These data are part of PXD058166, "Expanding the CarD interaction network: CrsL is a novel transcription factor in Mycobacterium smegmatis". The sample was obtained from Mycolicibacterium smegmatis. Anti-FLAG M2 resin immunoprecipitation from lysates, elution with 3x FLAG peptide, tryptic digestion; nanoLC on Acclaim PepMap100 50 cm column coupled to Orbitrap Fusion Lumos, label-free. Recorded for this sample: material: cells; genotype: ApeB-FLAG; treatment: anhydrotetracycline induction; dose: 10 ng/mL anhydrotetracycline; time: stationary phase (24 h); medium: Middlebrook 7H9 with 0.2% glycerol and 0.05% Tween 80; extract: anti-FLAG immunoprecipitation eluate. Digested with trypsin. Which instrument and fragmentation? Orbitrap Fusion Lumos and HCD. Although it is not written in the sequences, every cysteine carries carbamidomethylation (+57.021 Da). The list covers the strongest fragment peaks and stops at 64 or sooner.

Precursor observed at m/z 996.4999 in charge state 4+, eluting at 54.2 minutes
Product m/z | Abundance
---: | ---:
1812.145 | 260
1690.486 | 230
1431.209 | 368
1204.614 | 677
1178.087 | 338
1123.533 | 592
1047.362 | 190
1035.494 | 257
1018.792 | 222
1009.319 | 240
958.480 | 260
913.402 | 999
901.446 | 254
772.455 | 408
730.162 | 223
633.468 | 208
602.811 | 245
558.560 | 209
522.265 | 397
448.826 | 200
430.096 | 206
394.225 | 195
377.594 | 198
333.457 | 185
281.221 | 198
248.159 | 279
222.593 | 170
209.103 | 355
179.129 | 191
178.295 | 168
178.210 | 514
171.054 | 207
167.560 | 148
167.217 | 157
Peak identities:
| m/z | ion |
|---|---|
| 248.159 | y(2) |
| 772.455 | y(7) |
| 1204.614 | y(11) |
| 602.811 | y(11)++ |
| 1035.494 | y(19)++ |
| 209.103 | b(2) |
| 522.265 | b(5) |
| 913.402 | b(8) |
| 1123.533 | b(10) |
Plausible peptides: {"HAAIEFDEPIPSATALHLPLDDPQEAPDGYPIKADTK": "60%", "something else": "40%"}
Observed mass: 3981.970 Da